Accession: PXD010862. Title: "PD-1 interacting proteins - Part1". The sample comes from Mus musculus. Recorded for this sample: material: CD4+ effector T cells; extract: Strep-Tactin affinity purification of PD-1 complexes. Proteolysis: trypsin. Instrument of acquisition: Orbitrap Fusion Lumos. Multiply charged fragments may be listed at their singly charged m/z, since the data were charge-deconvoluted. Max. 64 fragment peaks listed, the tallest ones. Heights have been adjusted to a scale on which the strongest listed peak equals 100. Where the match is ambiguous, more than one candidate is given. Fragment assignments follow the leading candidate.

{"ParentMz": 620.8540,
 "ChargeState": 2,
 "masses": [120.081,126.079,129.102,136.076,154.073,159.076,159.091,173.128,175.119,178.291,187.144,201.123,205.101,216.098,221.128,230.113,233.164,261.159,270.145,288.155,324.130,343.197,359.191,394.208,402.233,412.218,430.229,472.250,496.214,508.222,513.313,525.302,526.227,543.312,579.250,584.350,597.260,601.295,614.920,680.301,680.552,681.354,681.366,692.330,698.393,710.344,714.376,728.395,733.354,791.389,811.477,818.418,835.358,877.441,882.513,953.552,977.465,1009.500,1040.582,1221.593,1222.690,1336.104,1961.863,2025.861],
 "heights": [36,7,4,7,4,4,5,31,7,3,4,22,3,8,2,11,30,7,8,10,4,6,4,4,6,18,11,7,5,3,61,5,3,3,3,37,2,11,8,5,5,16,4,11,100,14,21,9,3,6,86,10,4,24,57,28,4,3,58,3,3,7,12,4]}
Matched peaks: y1 +R 175.119; y4 +PIQ 513.313; y5 +A 584.350; y6 +N 698.393; y7 +L 811.477; y8 +A 882.513; y9 +A 953.552; y10 +S 1040.582; b2 +SL 201.123; b3 +S 288.155; b4 +A 359.191; b5 +A 430.229; b6 +L 543.312; b8 +NA 728.395; y6-NH3 681.366; b3-H2O 270.145; b5-H2O 412.218; b6-H2O 525.302; a2 173.128; a5 402.233; int(SA) 159.076; int(SAA) 230.113; int(LSAA) 343.197
Likeliest peptide: SLSAALNAPIQR (firm)
Mods: none
Molecular formula: C53H93N17O17
Precursor mass error: -0.1 ppm
Intensity explained: 64%
Backbone bonds with an ion: 8 of 11
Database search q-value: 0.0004
Protein match: Methylcrotonoyl-CoA carboxylase beta chain, mitochondrial (Mccc2, Q3ULD5)
Residues: 544-555